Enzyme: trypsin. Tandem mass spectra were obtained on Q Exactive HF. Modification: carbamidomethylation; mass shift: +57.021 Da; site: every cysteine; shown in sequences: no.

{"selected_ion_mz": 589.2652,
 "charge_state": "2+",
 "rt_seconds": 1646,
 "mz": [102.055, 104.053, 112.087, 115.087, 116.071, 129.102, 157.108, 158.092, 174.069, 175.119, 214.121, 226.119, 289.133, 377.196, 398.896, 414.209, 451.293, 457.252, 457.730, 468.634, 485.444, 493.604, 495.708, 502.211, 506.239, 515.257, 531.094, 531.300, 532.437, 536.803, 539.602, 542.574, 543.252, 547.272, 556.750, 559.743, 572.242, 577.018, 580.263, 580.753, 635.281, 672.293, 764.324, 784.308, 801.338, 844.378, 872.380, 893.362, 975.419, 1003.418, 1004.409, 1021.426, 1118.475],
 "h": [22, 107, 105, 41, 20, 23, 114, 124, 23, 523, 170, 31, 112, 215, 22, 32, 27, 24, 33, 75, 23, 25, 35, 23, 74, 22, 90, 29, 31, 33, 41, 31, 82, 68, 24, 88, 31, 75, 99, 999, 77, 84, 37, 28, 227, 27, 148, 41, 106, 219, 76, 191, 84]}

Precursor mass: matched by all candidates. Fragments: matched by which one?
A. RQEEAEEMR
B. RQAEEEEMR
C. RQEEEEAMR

The answer is C.

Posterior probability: 99%
Peak annotations:
| m/z | ion |
|---|---|
| 102.055 | E immonium |
| 104.053 | M immonium |
| 112.087 | R-NH3 immonium |
| 157.108 | y1-H2O |
| 158.092 | y1-NH3 |
| 175.119 | y1 |
| 289.133 | y2-NH3 |
| 377.196 | y3 |
| 414.209 | b3 |
| 502.211 | b8 2+ |
| 506.239 | y4 |
| 515.257 | a4 |
| 543.252 | b4 |
| 580.263 | p-H2O 2+ |
| 580.753 | p-NH3 2+ |
| 635.281 | y5 |
| 672.293 | b5 |
| 764.324 | y6 |
| 784.308 | b6-NH3 |
| 801.338 | b6 |
| 844.378 | a7 |
| 872.380 | b7 |
| 893.362 | y7 |
| 975.419 | a8 |
| 1003.418 | b8 |
| 1021.426 | y8 |